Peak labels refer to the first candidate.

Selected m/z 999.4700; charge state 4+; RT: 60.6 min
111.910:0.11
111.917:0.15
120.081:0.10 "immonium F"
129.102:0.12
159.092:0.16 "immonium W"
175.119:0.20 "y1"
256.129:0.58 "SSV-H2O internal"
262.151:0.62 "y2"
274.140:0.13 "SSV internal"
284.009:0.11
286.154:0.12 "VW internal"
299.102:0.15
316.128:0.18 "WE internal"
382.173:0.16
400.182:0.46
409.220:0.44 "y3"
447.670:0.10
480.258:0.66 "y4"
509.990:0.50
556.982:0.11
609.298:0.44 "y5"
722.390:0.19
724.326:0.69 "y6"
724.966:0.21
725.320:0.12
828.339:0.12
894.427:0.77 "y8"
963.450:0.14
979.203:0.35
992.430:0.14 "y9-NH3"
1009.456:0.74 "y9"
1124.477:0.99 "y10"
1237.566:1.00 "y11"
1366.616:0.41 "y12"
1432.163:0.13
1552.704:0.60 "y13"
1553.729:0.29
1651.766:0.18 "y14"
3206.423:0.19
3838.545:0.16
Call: TVSAN(+0.98)TTNMDEVPRPQALSGSSVVWELDDGLDEAFSR
How sure: 35%
Other contenders: TVSANTTN(+0.98)MDEVPRPQALSGSSVVWELDDGLDEAFSR (30%); TVSANTTNMDEVPRPQ(+0.98)ALSGSSVVWELDDGLDEAFSR (15%)
Species: Homo sapiens

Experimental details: This sample is of Homo sapiens origin. Fragment ions were generated by HCD.